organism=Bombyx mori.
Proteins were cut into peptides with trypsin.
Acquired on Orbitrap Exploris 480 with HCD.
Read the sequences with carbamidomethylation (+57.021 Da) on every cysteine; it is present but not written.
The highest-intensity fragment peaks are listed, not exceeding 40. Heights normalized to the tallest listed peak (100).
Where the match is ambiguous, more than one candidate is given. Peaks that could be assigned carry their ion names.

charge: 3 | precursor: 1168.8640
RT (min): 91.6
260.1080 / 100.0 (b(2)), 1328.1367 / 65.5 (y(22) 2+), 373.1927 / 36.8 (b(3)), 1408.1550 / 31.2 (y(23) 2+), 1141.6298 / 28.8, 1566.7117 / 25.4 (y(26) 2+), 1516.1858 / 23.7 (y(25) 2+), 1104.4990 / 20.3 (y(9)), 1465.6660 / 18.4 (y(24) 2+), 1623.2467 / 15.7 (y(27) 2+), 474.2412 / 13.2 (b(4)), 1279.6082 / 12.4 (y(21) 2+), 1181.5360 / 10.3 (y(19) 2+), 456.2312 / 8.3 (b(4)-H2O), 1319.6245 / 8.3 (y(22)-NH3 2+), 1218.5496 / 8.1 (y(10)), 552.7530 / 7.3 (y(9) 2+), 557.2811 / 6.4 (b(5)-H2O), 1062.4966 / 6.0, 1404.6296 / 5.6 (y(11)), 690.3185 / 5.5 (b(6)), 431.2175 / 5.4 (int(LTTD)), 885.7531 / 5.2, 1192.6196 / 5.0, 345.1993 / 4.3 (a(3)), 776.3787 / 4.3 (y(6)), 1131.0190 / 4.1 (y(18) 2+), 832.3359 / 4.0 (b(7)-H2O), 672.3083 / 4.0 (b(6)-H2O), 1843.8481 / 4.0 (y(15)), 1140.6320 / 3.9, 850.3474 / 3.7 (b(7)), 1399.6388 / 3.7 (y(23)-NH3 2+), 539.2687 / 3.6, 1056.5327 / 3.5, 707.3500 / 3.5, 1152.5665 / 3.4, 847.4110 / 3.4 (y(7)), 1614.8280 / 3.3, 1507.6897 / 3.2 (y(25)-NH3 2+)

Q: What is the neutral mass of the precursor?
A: The neutral mass is 3503.570 Da, from (m/z − 1.00728) × 3.

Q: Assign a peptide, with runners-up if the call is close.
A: CVLTTDCPPVTCTRPNEVWNPCAQCLAER
Chance of being right: 99%

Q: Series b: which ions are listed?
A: b2, b3, b4, b6 and b7.

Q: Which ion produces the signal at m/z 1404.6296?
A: The ion at m/z 1404.6296 is y(11), corresponding to the last 11 residues (WNPCAQCLAER), charge 1+.